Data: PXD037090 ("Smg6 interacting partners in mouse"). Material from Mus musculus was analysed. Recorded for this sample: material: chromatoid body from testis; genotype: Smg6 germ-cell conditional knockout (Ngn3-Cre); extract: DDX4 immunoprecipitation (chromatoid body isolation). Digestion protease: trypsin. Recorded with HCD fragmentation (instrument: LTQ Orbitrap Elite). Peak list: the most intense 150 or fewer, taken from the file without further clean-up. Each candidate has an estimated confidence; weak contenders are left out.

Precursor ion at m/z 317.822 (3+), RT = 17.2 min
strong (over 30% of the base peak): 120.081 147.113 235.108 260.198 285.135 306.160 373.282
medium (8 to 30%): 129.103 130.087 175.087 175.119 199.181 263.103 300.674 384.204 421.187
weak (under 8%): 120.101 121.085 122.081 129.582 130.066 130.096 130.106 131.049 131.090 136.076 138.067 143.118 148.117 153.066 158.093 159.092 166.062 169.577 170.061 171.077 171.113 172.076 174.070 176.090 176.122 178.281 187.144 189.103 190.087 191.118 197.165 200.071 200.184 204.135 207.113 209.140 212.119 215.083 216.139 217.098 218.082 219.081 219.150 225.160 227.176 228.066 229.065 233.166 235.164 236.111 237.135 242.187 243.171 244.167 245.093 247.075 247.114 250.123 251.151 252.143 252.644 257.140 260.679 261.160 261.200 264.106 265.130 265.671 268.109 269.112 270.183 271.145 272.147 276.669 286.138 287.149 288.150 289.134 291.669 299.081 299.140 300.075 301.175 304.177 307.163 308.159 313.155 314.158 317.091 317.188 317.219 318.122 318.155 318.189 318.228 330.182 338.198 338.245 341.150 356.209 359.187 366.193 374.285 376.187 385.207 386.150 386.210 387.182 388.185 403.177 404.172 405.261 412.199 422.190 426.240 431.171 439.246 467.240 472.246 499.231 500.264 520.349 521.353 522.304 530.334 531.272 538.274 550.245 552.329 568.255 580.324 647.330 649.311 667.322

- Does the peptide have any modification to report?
  No reportable modification.

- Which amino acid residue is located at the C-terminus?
  Arginine, R.

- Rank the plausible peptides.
  FHVFDMR (confidence 0.99)

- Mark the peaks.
  175.119	y1
306.160	y2
421.187	y3
568.255	y4
667.322	y5
285.135	b2
384.204	b3
531.272	b4
158.093	y1-NH3
288.150	y2-H2O
289.134	y2-NH3
403.177	y3-H2O
550.245	y4-H2O
649.311	y5-H2O
366.193	b3-H2O
257.140	a2
356.209	a3
499.231	internal-HVFD
120.081	F immonium
121.085	F immonium 13C
176.122	y1 13C
286.138	b2 13C
307.163	y2 13C
385.207	b3 13C
386.210	b3 13C2
422.190	y3 13C

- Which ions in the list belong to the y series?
  y1, y2, y3, y4 and y5.

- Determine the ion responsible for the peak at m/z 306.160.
  m/z 306.160: y2, the last 2 residues (MR), charge 1+.